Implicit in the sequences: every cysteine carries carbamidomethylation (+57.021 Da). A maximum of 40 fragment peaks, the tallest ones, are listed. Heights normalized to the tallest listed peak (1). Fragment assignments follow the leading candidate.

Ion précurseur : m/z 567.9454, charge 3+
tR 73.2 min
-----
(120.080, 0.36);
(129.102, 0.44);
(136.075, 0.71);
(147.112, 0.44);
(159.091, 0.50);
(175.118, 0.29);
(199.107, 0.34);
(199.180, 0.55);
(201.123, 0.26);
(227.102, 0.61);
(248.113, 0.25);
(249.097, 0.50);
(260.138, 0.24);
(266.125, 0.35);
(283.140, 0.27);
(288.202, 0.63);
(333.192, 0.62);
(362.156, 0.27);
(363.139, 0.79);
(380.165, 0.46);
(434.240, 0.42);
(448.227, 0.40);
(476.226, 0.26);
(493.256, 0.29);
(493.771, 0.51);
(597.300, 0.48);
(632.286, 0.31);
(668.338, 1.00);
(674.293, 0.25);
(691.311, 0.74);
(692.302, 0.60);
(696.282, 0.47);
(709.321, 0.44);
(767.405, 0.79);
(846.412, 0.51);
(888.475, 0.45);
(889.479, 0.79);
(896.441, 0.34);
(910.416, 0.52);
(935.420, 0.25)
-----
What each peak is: 129.102 [y1-H2O] | 136.075 [immonium Y] | 147.112 [y1] | 159.091 [immonium W] | 199.107 [internal PE-CO] | 227.102 [internal PE] | 248.113 [b2-H2O] | 249.097 [b2-NH3] | 266.125 [b2] | 333.192 [y2] | 362.156 [b3-H2O] | 363.139 [b3-NH3] | 380.165 [b3] | 434.240 [y3] | 476.226 [b4-NH3] | 493.256 [b4] | 597.300 [y4] | 668.338 [y5] | 691.311 [b6-H2O] | 692.302 [b6-NH3] | 709.321 [b6] | 767.405 [y6] | 896.441 [y7] | 935.420 [b8]
Possible peptides:
1. QHNITDPEVAYTWK [99%]
Elemental formula: C77H112N20O24
Error: -0.9 ppm
Share of listed intensity explained: 64%
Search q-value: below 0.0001
Observed mass: 1700.814 Da

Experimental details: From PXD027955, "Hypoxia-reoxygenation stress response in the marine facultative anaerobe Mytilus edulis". In terms of species, the sample is from Mytilus edulis. Protein cleavage by trypsin. MS/MS acquired on Q Exactive.